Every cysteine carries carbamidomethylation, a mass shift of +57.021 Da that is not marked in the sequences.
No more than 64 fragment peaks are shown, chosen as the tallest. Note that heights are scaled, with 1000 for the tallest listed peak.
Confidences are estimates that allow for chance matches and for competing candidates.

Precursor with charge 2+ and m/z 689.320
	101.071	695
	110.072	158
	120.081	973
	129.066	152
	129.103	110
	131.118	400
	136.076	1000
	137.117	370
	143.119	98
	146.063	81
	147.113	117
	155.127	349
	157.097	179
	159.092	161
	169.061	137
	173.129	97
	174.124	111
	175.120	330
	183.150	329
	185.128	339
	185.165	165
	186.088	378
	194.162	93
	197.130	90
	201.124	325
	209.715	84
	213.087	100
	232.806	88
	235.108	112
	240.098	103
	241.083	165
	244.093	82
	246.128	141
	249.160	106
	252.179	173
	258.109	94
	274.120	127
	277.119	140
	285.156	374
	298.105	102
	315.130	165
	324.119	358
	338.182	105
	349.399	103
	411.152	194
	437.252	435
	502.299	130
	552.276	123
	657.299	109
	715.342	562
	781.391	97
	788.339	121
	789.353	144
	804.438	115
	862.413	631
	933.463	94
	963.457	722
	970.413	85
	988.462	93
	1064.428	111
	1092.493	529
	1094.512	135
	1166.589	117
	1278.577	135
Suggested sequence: VGQ(+0.98)ETFYDVYR
Match confidence: good
Also possible: VGQETFYDVYR isolated at M+1 - speculative
Mods: deamidation on Q3 | Molecular formula: C63H88N14O21 | Organism: Homo sapiens | Neutral mass: 1376.625 Da | Residues whose order the peaks leave open: none
What each peak is for the leading candidate: immonium Y (136.076); immonium F (120.081); y7 (963.457); y6 (862.413); y5 (715.342); y8 (1092.493); y3 (437.252); y1 (175.120); b2 (157.097); y10 (1278.577); y4 (552.276); a2 (129.103); y2 (338.182)

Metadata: In terms of species, the sample is from Homo sapiens. Digested with trypsin. MS/MS fragmentation: HCD.